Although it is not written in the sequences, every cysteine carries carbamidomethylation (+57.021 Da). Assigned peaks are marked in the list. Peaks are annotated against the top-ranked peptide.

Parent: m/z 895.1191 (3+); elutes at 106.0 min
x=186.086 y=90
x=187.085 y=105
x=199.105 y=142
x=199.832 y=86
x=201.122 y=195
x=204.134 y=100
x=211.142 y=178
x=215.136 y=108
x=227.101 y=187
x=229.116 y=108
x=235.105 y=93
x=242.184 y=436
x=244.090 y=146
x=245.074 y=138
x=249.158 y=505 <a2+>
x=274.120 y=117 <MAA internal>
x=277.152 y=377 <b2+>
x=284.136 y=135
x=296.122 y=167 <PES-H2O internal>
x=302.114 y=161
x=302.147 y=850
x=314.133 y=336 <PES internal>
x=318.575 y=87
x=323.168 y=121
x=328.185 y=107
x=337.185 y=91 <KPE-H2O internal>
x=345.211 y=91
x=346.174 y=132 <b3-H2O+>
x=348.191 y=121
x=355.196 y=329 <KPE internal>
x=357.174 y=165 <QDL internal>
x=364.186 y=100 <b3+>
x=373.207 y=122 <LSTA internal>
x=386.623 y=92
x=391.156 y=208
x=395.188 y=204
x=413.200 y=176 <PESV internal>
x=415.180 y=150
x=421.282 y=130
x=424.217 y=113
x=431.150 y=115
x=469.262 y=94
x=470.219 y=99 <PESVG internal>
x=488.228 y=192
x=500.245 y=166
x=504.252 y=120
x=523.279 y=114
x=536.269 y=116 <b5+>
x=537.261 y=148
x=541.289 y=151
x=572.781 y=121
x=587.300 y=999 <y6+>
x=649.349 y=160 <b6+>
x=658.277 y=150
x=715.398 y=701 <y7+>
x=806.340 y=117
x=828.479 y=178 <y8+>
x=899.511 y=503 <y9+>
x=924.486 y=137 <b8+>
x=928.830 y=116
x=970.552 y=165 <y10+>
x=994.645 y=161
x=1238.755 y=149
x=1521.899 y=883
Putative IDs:
- YLSTALFQDLWDEMAALKPESVGV, 0.90
PTMs: none
Matched intensity: 43%
Cleavages seen: 10 of 23
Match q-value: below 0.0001
Protein: Cysteine synthase (CysK, B7S487)
Location: 313-336
Organism: Phaeodactylum tricornutum
Precursor neutral mass: 2682.335 Da
Order not fixed by the main ion series: Y1-L2, T4-A5, F7-Q8, D9-M14, P19-V24

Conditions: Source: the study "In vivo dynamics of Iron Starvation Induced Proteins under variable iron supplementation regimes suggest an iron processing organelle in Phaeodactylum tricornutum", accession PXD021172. Sample species: Phaeodactylum tricornutum. Conditions of this sample: material: cells. Proteins were subjected to digestion with trypsin. Instrument used: Q Exactive Plus.